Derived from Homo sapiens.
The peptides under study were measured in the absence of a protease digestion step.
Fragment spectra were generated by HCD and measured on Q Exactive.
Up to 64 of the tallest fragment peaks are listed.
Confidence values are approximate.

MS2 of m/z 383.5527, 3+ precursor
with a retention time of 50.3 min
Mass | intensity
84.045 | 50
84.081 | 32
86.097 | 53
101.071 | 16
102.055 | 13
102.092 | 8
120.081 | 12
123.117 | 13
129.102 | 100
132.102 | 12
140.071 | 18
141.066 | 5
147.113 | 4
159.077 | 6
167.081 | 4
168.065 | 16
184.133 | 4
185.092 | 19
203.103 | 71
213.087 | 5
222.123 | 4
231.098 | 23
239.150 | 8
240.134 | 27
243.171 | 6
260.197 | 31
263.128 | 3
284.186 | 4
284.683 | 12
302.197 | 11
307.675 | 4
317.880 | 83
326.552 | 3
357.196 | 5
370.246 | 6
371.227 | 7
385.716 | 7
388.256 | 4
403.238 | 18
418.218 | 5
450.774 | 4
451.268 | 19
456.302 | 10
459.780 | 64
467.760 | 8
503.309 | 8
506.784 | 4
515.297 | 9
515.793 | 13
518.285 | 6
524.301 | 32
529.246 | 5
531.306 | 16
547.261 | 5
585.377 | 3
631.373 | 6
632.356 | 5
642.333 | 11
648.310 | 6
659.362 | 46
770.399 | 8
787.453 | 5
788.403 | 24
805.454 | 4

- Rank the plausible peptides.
  TEFRNIQKL - 99%

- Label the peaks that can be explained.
  E-H2O immonium: 84.045
K-NH3 immonium: 84.081
L/I immonium: 86.097
Q immonium: 101.071
E immonium: 102.055
F immonium: 120.081
y1: 132.102
a2: 203.103
b2-H2O: 213.087
b2: 231.098
y2-NH3: 243.171
y2: 260.197
y3-H2O: 370.246
y3-NH3: 371.227
y3: 388.256
int. FRN: 418.218
y7-NH3++: 451.268
y7++: 459.780
y8-H2O++: 515.297
y8-NH3++: 515.793
y8++: 524.301
int. FRNI: 531.306
int. EFRN: 547.261
b5: 648.310